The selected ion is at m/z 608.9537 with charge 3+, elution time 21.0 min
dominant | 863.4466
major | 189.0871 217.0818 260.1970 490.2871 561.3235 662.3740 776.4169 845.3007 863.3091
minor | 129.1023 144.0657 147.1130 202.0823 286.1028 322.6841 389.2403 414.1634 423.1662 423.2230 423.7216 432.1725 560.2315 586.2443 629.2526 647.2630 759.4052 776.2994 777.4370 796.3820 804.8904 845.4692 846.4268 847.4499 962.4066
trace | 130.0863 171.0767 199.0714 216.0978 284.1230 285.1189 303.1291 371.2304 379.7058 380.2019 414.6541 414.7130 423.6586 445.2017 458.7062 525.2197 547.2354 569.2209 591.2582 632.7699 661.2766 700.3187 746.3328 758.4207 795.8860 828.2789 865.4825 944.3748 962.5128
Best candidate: DTSDKNDSVSNTATEIK
Chance of being right: 99%
Mods: none
Formula: C72H121N21O34
Error: +0.4 ppm
Neutral mass: 1823.839 Da
Order not shown by the fragments: D1-T2, S3-K5
Fragment ions: 129.10 -> y1-H2O, 130.09 -> y1-NH3, 147.11 -> y1, 189.09 -> a2, 199.07 -> b2-H2O, 202.08 -> internal-SN, 216.10 -> internal-NT, 217.08 -> b2, 260.20 -> y2, 285.12 -> internal-SNT-H2O, 286.10 -> b3-H2O, 303.13 -> internal-SNT, 322.68 -> y6-H2O^2+, 371.23 -> y3-H2O, 379.71 -> y7-H2O^2+, 380.20 -> y7-NH3^2+, 389.24 -> y3, 423.17 -> b8-H2O^2+, 423.22 -> y8-H2O^2+, 423.66 -> b8-NH3^2+, 423.72 -> y8-H2O^2+ isotope, 432.17 -> b8^2+, 445.20 -> internal-SDKN, 490.29 -> y4, 525.22 -> b10^2+, 547.24 -> b5, 561.32 -> y5, 632.77 -> b12^2+, 661.28 -> b6, 662.37 -> y6, 776.30 -> b7, 776.42 -> y7, 795.89 -> y15-H2O^2+, 796.38 -> y15-NH3^2+, 804.89 -> y15^2+, 846.43 -> y8-NH3, 863.45 -> y8, 962.41 -> b9, 962.51 -> y9

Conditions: Sample conditions: run type: standard. MS/MS fragmentation: HCD. Origin: chemical peptide synthesis.